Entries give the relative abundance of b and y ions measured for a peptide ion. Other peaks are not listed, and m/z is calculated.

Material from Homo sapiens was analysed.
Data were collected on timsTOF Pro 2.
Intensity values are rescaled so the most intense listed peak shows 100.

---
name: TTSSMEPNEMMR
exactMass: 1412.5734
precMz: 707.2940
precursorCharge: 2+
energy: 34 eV
masses: [203.103, 306.159, 377.167, 437.200, 508.207, 637.250, 680.285, 777.338, 906.381, 977.388, 1037.421, 1108.429, 1124.453, 1211.485]
heights: [46, 100, 36, 15, 25, 34, 25, 86, 40, 23, 13, 24, 25, 13]
annotation: ["b(2)", "y(2)", "b(4)", "y(3)", "b(5)", "b(6)", "y(5)", "y(6)", "y(7)", "b(9)", "y(8)", "b(10)", "y(9)", "y(10)"]

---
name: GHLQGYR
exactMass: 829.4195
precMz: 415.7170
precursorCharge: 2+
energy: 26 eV
masses: [195.088, 308.172, 338.182, 395.204, 436.230, 493.252, 523.262, 636.346, 656.315]
heights: [8, 7, 9, 18, 6, 8, 46, 100, 5]
annotation: ["b(2)", "b(3)", "y(2)", "y(3)", "b(4)", "b(5)", "y(4)", "y(5)", "b(6)"]

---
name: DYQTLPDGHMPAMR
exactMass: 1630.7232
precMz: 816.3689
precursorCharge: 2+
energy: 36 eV
masses: [279.098, 306.159, 407.156, 474.249, 508.204, 605.290, 621.288, 718.341, 742.349, 799.370, 890.389, 914.397, 1011.450, 1027.448, 1124.534, 1225.582, 1255.541]
heights: [22, 6, 63, 33, 57, 33, 44, 49, 14, 37, 30, 24, 100, 6, 23, 15, 30]
annotation: ["b(2)", "y(2)", "b(3)", "y(4)", "b(4)", "y(5)", "b(5)", "b(6)", "y(6)", "y(7)", "b(8)", "y(8)", "y(9)", "b(9)", "y(10)", "y(11)", "b(11)"]